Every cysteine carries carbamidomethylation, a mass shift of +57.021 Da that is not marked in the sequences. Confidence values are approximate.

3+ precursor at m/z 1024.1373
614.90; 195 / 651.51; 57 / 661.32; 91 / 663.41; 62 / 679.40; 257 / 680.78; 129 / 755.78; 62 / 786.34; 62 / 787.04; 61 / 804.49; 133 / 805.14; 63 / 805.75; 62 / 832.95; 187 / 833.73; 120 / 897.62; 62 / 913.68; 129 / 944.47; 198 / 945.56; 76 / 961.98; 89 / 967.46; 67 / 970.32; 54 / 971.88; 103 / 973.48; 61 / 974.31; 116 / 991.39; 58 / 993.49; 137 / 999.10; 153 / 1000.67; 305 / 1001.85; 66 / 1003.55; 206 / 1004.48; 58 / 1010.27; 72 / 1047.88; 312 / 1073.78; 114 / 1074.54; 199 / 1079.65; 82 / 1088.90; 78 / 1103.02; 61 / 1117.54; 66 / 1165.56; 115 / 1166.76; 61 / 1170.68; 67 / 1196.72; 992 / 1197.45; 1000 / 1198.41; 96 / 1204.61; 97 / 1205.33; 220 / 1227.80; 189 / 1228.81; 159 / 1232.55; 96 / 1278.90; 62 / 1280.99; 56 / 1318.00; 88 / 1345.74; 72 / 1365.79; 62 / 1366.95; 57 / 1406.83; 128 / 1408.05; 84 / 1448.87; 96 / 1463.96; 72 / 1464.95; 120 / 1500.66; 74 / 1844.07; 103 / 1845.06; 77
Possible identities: {"GLP[Oxidation]GPP[Oxidation]GAPGP[Oxidation]QGFQGPPGEPGEP[Oxidation]GGSGPM[Oxidation]GPR": 0.15, "GLP[Oxidation]GPP[Oxidation]GAPGP[Oxidation]QGFQGPPGEPGEP[Oxidation]GGSGPMGP[Oxidation]R": 0.10, "GLP[Oxidation]GPP[Oxidation]GAP[Oxidation]GPQGFQGPPGEPGEPGGSGPM[Oxidation]GP[Oxidation]R": 0.10}
Same sequence; the site is what is uncertain.
Measured neutral mass: 3069.390 Da
Assignments under the best match:
| m/z | ion |
|---|---|
| 944.47 | y10 |
| 1073.78 | y11 |
| 1227.80 | y13 |
| 804.49 | y17^2+ |
| 832.95 | y18^2+ |
| 999.10 | y21^2+ |
| 1196.72 | y25^2+ |
| 1232.55 | y26^2+ |
| 1365.79 | y29^2+ |
| 679.40 | b8 |
| 1074.54 | b12 |
| 1278.90 | b14 |
| 1406.83 | b15 |
| 1463.96 | b16 |
| 1844.07 | b20 |
| 1448.87 | b32^2+ |
| 661.32 | b8-18 |
| 913.68 | b20-18^2+ |
| 651.51 | a8 |
| 945.56 | y10 13C |
| 1228.81 | y13 13C |
| 1845.06 | b20 13C |

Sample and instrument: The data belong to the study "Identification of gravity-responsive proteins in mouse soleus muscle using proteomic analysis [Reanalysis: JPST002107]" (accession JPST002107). Organism: Mus musculus. The peptides result from digestion with trypsin. Spectra were acquired on LTQ Orbitrap Elite. Low-resolution MS/MS; allow 0.5 m/z on fragment masses.